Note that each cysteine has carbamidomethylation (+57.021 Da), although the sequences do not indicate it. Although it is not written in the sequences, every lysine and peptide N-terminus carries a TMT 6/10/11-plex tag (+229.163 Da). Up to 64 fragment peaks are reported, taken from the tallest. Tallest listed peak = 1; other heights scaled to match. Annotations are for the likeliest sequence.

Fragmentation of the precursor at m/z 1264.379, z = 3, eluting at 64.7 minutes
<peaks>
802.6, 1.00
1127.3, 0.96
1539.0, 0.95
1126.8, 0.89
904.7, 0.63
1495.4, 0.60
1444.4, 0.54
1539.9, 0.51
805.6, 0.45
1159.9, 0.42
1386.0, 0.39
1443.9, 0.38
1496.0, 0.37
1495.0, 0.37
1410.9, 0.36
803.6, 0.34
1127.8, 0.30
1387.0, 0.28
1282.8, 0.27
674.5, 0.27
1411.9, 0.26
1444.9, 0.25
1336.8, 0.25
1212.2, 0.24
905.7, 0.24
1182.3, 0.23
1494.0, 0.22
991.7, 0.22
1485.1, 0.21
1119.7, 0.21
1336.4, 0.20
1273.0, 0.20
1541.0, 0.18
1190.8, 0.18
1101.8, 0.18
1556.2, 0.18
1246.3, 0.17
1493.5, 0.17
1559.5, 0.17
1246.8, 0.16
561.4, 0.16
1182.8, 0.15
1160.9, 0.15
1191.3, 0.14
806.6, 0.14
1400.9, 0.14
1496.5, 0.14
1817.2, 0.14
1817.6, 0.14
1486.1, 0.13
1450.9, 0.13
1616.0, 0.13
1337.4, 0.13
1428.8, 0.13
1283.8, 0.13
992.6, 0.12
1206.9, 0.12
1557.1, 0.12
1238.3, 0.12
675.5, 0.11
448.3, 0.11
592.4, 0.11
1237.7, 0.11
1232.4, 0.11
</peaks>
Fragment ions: y5 = 802.6 | y16^2 = 1126.8 | b6 = 904.7 | b22^2 = 1495.4 | y21^2 = 1444.4 | b5 = 805.6 | y6 = 1159.9 | y8 = 1386.0 | b10 = 1410.9 | y5 isotope = 803.6 | y8 isotope = 1387.0 | b9 = 1282.8 | b4 = 674.5 | b10 isotope = 1411.9 | y19^2 = 1336.8 | b6 isotope = 905.7 | y17-H2O^2 = 1182.3 | y22^2 = 1494.0 | b7 = 991.7 | y9 = 1485.1 | b8 = 1119.7 | y7 = 1273.0 | b8-H2O = 1101.8 | y10 = 1556.2 | y18-H2O^2 = 1246.3 | y23^2 = 1559.5 | b3 = 561.4 | y6 isotope = 1160.9 | y17^2 = 1191.3 | b5 isotope = 806.6 | y20^2 = 1400.9 | y9 isotope = 1486.1 | y24^2 = 1616.0 | b9 isotope = 1283.8 | b7 isotope = 992.6 | y10 isotope = 1557.1 | b4 isotope = 675.5 | b2 = 448.3 | y3 = 592.4
Potential peptides:
* AFLLMVSQYQQ[+0.9840]PQENEVAVLLKPISEK: 30%
* AFLLMVSQYQ[+0.9840]QPQENEVAVLLKPISEK: 25%
* AFLLMVSQYQQPQEN[+0.9840]EVAVLLKPISEK: 20%
* AFLLMVSQYQQPQ[+0.9840]ENEVAVLLKPISEK: 5%
The doubt is over which residue is modified.
Protein: Adenylyl cyclase-associated protein 2 (Cap2, Q9CYT6)
Species: Mus musculus

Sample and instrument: The sample was taken from Mus musculus. Sample conditions: material: cerebral cortex; time: adult; extract: N-glycopeptides (HILIC and multi-lectin enrichment, PNGase F deglycosylated); fraction: 15. The protease used was trypsin. Instrument: Orbitrap Fusion Lumos (fragmentation by CID). Fragment tolerance: 0.5 m/z.